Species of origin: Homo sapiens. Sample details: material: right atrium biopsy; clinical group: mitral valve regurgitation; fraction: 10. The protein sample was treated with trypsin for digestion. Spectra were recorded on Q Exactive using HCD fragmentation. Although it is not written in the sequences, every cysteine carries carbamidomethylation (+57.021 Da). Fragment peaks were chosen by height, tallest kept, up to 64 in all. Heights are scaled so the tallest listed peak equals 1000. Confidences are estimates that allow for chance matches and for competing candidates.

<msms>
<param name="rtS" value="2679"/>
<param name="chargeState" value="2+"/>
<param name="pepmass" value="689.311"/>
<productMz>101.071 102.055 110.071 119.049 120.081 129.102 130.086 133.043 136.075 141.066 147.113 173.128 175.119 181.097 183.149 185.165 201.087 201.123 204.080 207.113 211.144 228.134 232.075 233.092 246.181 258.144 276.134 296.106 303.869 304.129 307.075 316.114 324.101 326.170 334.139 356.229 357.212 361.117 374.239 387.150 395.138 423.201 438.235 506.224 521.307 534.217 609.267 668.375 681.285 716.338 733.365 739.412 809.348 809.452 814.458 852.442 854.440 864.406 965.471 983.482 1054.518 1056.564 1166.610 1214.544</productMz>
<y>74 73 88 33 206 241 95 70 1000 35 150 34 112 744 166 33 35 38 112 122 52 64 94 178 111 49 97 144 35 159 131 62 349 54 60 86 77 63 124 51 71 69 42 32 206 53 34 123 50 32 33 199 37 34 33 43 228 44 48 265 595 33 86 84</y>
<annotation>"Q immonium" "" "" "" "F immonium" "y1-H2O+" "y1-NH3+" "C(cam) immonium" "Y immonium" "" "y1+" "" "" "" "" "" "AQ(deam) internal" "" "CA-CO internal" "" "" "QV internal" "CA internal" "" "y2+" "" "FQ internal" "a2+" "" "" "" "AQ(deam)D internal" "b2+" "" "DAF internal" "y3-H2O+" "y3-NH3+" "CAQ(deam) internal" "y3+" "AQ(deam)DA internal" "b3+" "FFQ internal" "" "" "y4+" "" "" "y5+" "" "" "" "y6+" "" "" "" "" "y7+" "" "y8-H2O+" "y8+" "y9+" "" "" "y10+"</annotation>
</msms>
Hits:
1. YCAQ(deam)DAFFQVK (very high)
PTMs: deamidation on Q4
Protein match: Delta(3,5)-Delta(2,4)-dienoyl-CoA isomerase, mitochondrial (ECH1, Q13011)
Location: 186-196
Protein's organism: Homo sapiens